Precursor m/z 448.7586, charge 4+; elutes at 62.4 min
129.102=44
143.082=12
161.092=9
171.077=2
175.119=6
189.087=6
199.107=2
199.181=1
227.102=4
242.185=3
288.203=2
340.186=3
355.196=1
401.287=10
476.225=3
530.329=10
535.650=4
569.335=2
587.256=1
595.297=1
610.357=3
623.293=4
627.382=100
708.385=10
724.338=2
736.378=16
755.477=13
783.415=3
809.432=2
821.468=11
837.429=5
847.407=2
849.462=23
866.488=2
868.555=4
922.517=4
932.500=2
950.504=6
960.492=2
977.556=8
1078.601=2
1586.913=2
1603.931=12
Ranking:
1. STGFRDFLLKPELLR, probability 0.99
Modifications: none
Calculated monoisotopic mass: 1791.0043 Da
Error: +0.6 ppm
Backbone bonds with an ion: 8 of 14
From protein: ATP-dependent RNA helicase SUB2 (SMACR_05233, A0A8S8ZT97)
Location: 49-63
Organism: Sordaria macrospora
Observed mass: 1791.005 Da
Fragment assignments: 161.092 is a2; 171.077 is b2-18; 175.119 is y1; 189.087 is b2; 199.107 is internal-PE-28; 227.102 is internal-PE; 242.185 is internal-LK; 288.203 is y2; 340.186 is internal-PEL; 355.196 is internal-KPE; 401.287 is y3; 476.225 is internal-GFRD; 530.329 is y4; 610.357 is y5-17; 627.382 is y5; 755.477 is y6; 868.555 is y7; 1586.913 is y13-17; 1603.931 is y13

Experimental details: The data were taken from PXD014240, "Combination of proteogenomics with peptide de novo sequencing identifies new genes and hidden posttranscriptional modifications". Sample organism: Sordaria macrospora. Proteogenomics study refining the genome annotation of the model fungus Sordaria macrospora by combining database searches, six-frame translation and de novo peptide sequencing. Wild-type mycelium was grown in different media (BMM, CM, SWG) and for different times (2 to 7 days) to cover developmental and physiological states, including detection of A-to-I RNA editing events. The sample: strain: R19027 (wild type); genotype: wild type; genome: PRJNA391581; material: mycelium; time: 7 days; medium: BMM liquid medium; method: trypsin digestion, pH 8. Protease for the digest: trypsin.